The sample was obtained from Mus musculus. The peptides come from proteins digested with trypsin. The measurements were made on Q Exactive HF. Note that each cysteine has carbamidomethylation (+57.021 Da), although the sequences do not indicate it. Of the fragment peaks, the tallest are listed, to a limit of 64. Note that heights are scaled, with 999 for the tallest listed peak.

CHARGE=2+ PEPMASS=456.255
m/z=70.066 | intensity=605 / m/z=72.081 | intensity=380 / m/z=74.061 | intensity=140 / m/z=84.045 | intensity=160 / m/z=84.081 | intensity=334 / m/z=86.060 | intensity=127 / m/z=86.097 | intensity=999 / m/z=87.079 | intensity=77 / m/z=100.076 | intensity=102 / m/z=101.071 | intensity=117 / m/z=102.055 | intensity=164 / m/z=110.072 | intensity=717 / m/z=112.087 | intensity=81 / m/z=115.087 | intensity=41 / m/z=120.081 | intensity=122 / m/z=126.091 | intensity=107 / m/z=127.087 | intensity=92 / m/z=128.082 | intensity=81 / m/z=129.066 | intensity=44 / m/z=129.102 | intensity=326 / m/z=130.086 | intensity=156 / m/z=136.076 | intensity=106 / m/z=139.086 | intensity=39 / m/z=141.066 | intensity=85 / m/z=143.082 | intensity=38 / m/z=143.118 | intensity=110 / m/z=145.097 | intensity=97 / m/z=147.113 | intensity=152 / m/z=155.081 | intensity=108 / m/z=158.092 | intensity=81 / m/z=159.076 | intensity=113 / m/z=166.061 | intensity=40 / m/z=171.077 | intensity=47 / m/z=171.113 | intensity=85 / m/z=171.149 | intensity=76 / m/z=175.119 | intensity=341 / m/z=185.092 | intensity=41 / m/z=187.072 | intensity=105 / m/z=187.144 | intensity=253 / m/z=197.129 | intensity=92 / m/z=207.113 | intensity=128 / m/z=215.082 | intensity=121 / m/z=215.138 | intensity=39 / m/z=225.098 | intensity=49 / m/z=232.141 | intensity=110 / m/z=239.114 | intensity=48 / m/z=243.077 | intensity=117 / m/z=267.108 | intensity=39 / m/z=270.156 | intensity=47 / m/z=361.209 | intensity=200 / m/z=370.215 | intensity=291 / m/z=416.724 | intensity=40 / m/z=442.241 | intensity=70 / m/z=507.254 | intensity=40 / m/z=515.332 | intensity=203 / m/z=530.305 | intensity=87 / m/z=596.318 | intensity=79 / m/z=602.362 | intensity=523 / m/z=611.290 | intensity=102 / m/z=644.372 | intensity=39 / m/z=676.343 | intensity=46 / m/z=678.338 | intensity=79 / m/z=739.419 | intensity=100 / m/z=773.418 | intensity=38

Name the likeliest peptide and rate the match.
1) ATHSGLGLR (very strong)

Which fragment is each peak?
74.061 imm(T); 86.097 imm(L/I); 110.072 imm(H); 112.087 imm(R-NH3); 145.097 a(2)+; 155.081 b(2)-H2O+; 158.092 y(1)-NH3+; 175.119 y(1)+; 361.209 y(7)-H2O++; 370.215 y(7)++; 515.332 y(5)+; 602.362 y(6)+; 739.419 y(7)+

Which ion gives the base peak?
At m/z 86.097 the ion is imm(L/I), which denotes the immonium ion of leucine or isoleucine.

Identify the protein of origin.
Neuropilin-1 (Nrp1, P97333), residues 569 to 577.

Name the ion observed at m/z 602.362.
The signal at m/z 602.362 corresponds to y(6)+, namely the last 6 residues (SGLGLR), charge 1+.